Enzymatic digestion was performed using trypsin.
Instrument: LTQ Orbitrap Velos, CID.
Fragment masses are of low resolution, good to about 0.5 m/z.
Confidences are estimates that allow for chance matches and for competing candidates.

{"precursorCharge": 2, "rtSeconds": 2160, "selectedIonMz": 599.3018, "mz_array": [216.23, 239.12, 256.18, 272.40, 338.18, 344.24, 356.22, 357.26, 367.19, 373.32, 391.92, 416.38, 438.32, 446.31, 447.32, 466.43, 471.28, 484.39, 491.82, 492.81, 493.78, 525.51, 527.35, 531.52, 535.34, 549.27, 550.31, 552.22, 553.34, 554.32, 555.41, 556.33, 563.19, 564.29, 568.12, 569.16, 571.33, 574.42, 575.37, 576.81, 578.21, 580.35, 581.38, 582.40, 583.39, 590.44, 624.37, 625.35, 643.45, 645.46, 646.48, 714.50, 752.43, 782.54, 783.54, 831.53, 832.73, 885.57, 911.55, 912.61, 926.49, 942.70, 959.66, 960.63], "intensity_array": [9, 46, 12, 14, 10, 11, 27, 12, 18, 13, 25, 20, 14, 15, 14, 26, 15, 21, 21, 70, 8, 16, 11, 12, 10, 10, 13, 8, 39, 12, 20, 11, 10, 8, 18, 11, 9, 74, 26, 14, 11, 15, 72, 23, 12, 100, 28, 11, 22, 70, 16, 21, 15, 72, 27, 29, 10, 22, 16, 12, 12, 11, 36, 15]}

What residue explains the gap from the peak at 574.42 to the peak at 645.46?
Gap of 71.04 observed, consistent with residue mass 71.04 for alanine (A).

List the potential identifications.
SGAAEHAGALASR
Probability correct: 99%

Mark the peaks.
  216.23 b3
  391.92 y8(2+)
  416.38 b5
  446.31 y4
  491.82 y10(2+)
  527.35 y11(2+)
  535.34 b6-H2O
  553.34 b6
  554.32 b6 13C
  574.42 y6
  575.37 y6 13C
  590.44 parent-H2O(2+)
  624.37 b7
  625.35 b7 13C
  645.46 y7
  646.48 y7 13C
  752.43 b9
  782.54 y8
  783.54 y8 13C
  911.55 y9
  912.61 y9 13C